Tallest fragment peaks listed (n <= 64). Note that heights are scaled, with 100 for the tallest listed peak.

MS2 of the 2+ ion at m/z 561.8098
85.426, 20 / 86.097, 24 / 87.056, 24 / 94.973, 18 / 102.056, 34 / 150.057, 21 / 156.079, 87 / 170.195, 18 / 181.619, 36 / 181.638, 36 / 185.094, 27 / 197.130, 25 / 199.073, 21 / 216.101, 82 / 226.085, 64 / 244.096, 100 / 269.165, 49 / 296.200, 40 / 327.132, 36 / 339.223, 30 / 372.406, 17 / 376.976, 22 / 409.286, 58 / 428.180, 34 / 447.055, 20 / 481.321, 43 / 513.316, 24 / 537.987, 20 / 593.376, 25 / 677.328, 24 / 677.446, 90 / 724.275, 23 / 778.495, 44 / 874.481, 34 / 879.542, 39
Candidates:
#1 NETTPVVLLH, very high
PTMs: none; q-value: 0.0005; Cleavage: one end was not made by the enzyme
Matched peaks:
85.426, 20 unassigned / 86.097, 24 imm. L/I / 87.056, 24 a1 / 94.973, 18 unassigned / 102.056, 34 imm. E / 150.057, 21 unassigned / 156.079, 87 y1 / 170.195, 18 unassigned / 181.619, 36 unassigned / 181.638, 36 unassigned / 185.094, 27 unassigned / 197.130, 25 internal PV / 199.073, 21 unassigned / 216.101, 82 a2 / 226.085, 64 b2-H2O / 244.096, 100 b2 / 269.165, 49 y2 / 296.200, 40 internal PVV / 327.132, 36 b3-H2O / 339.223, 30 y6++ / 372.406, 17 unassigned / 376.976, 22 unassigned / 409.286, 58 internal PVVL / 428.180, 34 b4-H2O / 447.055, 20 unassigned / 481.321, 43 y4 / 513.316, 24 unassigned / 537.987, 20 unassigned / 593.376, 25 unassigned / 677.328, 24 unassigned / 677.446, 90 y6 / 724.275, 23 unassigned / 778.495, 44 y7 / 874.481, 34 unassigned / 879.542, 39 y8

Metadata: Source species: Arabidopsis thaliana. Recorded for this sample: genotype: DCS1 overexpression (YFP tag); treatment: immunoprecipitation bait DCS1 (YFP tag). Proteolysis was carried out with trypsin. Precursors were fragmented using HCD; instrument: Orbitrap Fusion.